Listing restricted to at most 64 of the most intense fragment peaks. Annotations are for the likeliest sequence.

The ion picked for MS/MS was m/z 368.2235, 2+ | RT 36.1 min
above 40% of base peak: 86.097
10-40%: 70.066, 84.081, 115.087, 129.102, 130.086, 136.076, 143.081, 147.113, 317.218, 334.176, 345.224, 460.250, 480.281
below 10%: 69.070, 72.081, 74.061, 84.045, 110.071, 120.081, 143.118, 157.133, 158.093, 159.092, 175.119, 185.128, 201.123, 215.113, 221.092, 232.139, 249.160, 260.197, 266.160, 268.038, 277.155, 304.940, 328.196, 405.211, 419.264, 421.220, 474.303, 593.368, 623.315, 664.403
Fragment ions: 147.113: y(1) +K, 260.197: y(2) +I, 317.218: y(3) +G, 480.281: y(4) +Y, 593.368: y(5) +I, 664.403: y(6) +A, 143.081: b(2) +AA, 129.102: y(1)-H2O, 130.086: y(1)-NH3, 115.087: a(2), 157.133: internal AI-CO, 185.128: internal AI, 221.092: internal YG, 249.160: internal IY-CO, 277.155: internal IY, 334.176: internal IYG, 405.211: internal AIYG, 84.081: Imm-K-NH3, 86.097: Imm-L/I, 136.076: Imm-Y
Sequence: AAIYGIK
How sure: near certain, 99%
Lower-ranked matches: none in contention
Chemical formula: C35H58N8O9
Monoisotopic mass: 734.4327 Da
Share of listed intensity explained: 75%
Cleavages seen: 6 of 6

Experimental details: Biological source: Dreissena polymorpha. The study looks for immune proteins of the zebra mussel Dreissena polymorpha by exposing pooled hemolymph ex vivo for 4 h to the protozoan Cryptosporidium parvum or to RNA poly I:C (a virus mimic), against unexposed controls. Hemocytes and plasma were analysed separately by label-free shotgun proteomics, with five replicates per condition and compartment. For digestion, trypsin was used. Measured on Q Exactive HF.